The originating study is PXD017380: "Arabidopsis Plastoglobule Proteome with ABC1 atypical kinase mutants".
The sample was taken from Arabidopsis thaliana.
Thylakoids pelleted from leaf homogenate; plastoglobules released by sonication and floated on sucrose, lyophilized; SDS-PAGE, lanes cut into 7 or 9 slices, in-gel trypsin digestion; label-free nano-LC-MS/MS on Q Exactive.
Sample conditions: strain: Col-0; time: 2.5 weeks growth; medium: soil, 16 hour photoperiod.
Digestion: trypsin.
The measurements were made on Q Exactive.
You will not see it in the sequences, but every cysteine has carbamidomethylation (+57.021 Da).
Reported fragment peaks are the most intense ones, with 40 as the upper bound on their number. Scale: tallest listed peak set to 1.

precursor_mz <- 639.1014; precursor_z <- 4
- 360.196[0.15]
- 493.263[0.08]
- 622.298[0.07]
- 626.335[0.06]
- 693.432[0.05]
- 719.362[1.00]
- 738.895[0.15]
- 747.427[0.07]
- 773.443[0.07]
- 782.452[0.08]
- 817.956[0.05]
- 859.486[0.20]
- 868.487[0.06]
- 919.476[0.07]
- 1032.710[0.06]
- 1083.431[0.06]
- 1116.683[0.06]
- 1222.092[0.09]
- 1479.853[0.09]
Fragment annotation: 493.263 y5 | 622.298 y6 | 719.362 y7 | 919.476 y9 | 782.452 b16++ | 817.956 b17++ | 868.487 b18++ | 773.443 b16-H2O++ | 859.486 b18-H2O++
Peptide: LKPVGTKPIPETSGSAATVPESSTAK (confidence 0.60)
Precursor neutral mass: 2552.376 Da